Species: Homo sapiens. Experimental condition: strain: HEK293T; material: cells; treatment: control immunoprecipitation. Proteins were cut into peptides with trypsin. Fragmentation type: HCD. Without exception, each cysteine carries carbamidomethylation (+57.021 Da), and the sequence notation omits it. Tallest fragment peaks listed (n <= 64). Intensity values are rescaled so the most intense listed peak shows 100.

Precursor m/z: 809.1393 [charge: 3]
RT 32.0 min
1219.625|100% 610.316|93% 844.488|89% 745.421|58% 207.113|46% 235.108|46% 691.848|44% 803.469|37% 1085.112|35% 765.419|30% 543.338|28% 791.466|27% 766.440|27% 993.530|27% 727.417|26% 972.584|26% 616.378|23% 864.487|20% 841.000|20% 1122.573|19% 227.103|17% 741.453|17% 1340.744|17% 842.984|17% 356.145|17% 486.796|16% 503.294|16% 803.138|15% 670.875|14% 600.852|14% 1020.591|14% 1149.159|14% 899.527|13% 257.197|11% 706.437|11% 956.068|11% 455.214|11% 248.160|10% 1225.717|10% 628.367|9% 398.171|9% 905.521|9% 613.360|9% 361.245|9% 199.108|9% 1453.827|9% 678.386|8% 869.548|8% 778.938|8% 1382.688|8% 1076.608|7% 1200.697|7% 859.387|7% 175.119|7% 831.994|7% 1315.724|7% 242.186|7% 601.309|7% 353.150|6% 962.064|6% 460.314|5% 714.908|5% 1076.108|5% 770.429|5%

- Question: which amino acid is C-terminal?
  That is arginine (R).

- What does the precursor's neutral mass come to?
  The calculation (m/z − 1.00728) × 3 returns 2424.396 Da.

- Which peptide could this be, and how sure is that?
  KKEELLKQLDDLKVELSQLR
Probability: 99%

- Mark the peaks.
  844.488: y7; 745.421: y6; 803.469: parent-NH3+++; 1085.112: y18++; 543.338: y9++; 791.466: b13++; 766.440: y19+++; 727.417: b12++; 972.584: y8; 616.378: y5; 841.000: b14++; 741.453: b6; 1340.744: b11; 842.984: y14++; 486.796: y8++; 503.294: y4; 803.138: parent-H2O+++; 670.875: b11++; 600.852: y10++; 1020.591: y17++; 1149.159: y19++; 899.527: y15++; 257.197: b2; 956.068: y16++; 1225.717: b10; 628.367: b5; 905.521: b15++; 613.360: b10++; 1453.827: b12; 869.548: b7; 778.938: y13++; 1076.608: y18-NH3++; 1200.697: y10; 175.119: y1; 831.994: b14-H2O++; 1315.724: y11; 242.186: LK internal; 962.064: b16++; 714.908: y12++; 1076.108: y18-H2O++; 770.429: y13-NH3++